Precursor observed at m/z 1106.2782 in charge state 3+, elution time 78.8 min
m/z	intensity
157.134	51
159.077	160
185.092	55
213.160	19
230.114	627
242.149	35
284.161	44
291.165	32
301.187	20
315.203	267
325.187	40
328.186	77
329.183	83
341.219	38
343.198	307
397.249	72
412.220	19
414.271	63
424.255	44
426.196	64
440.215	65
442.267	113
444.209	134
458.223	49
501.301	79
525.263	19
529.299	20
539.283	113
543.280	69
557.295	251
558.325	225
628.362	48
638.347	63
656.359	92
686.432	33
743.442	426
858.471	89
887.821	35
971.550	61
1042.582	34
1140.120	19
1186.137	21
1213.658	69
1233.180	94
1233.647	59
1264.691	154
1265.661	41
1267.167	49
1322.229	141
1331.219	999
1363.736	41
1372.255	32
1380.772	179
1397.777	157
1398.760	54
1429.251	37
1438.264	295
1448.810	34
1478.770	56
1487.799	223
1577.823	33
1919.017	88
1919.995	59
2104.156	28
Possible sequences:
1) TGAIVDVPVGEELLGRVVDALGNAIDGKGPIGSK 99%
Calculated monoisotopic mass: 3315.8038 Da | Precursor mass error: +2.7 ppm | Intensity explained: 79% | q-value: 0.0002 | Source protein: ATP synthase F(1) complex subunit alpha, mitochondrial (ATP5F1A, P25705) | Location: 134-167 | Organism: Homo sapiens | Stretches of unproven order: T1-G2, P8-V9, G10-E11, E12-D19, A20-L21, G22-N23, P30-I31, G32-K34
Identified fragments:
157.134	51	unassigned
159.077	160	b2
185.092	55	unassigned
213.160	19	internal IV
230.114	627	b3
242.149	35	y5-H2O++
284.161	44	unassigned
291.165	32	y3
301.187	20	unassigned
315.203	267	a4
325.187	40	b4-H2O
328.186	77	internal IVD
329.183	83	unassigned
341.219	38	internal GAIV
343.198	307	b4
397.249	72	unassigned
412.220	19	unassigned
414.271	63	a5
424.255	44	b5-H2O
426.196	64	unassigned
440.215	65	unassigned
442.267	113	b5
444.209	134	unassigned
458.223	49	unassigned
501.301	79	y5
525.263	19	unassigned
529.299	20	a6
539.283	113	b6-H2O
543.280	69	unassigned
557.295	251	b6
558.325	225	y6
628.362	48	unassigned
638.347	63	b7-H2O
656.359	92	b7
686.432	33	y7
743.442	426	y8
858.471	89	y9
887.821	35	unassigned
971.550	61	y10
1042.582	34	y11
1140.120	19	y23++
1186.137	21	unassigned
1213.658	69	y13
1233.180	94	y25++
1233.647	59	unassigned
1264.691	154	unassigned
1265.661	41	unassigned
1267.167	49	unassigned
1322.229	141	y27-H2O++
1331.219	999	y27++
1363.736	41	unassigned
1372.255	32	y28-NH3++
1380.772	179	y28++
1397.777	157	y15
1398.760	54	unassigned
1429.251	37	y29-H2O++
1438.264	295	y29++
1448.810	34	unassigned
1478.770	56	unassigned
1487.799	223	y30++
1577.823	33	unassigned
1919.017	88	unassigned
1919.995	59	unassigned
2104.156	28	b21

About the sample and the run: The origin of the sample is Homo sapiens. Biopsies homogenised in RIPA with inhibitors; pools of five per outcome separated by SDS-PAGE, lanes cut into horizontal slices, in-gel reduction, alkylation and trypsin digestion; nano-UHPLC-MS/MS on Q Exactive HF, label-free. Recorded for this sample: run type: fraction series; material: kidney cortex biopsy, pooled; fraction: gel slice 13. Digested with trypsin. Acquisition was done on Q Exactive HF.